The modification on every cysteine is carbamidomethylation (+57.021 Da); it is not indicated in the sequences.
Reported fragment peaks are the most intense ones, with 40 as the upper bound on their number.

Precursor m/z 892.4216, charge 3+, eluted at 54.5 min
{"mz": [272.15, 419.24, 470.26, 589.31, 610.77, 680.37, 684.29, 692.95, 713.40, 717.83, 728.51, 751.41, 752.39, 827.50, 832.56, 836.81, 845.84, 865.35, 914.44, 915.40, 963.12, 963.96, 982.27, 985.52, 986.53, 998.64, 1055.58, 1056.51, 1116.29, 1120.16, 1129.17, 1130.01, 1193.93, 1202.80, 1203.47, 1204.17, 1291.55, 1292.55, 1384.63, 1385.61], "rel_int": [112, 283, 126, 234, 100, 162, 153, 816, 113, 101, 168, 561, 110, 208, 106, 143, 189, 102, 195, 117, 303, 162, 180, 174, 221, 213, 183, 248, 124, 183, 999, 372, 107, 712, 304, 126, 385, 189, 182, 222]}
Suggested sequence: THEAAAVAPADADAPGSSAASNFFFPR
Probability: 0.90
Modified residues: none
Molecular formula: C118H171N33O39
Mass error: +0.7 ppm
Intensity explained: 76%
Backbone bonds with an ion: 12 of 26
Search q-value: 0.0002
Protein match: CSD domain-containing protein (TCDM_06757, V5DC73)
Protein's organism: Trypanosoma cruzi
Order not shown by the fragments: T1-V7, P9-D13, P15-S18, P26-R27
Marked peaks: 1129.17 [b24^2], 692.95 [y13^2], 1202.80 [b25^2], 751.41 [b8], 1291.55 [b14], 963.12 [y19^2], 419.24 [y3], 1056.51 [y9], 998.64 [y20^2], 827.50 [y6], 914.44 [y7], 845.84 [b19^2], 1292.55 [b14 iso1], 1120.16 [b24-H2O^2], 1055.58 [b23^2], 1384.63 [y13], 982.27 [b22^2], 985.52 [y8], 728.51 [y14^2], 680.37 [b7], 684.29 [y13-NH3^2 or y13-H2O^2], 836.81 [b19-H2O^2], 915.40 [y7 iso1], 713.40 [y5], 272.15 [y2], 752.39 [b8 iso1], 610.77 [b13^2]

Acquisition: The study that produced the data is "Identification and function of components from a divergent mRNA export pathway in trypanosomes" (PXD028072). Source organism: Trypanosoma cruzi Dm28c. Conditions of this sample: strain: Dm28c; genotype: wild type. Protease for the digest: trypsin. Instrument for these spectra: LTQ Orbitrap XL ETD. The fragment scans are low resolution (about ±0.5 m/z).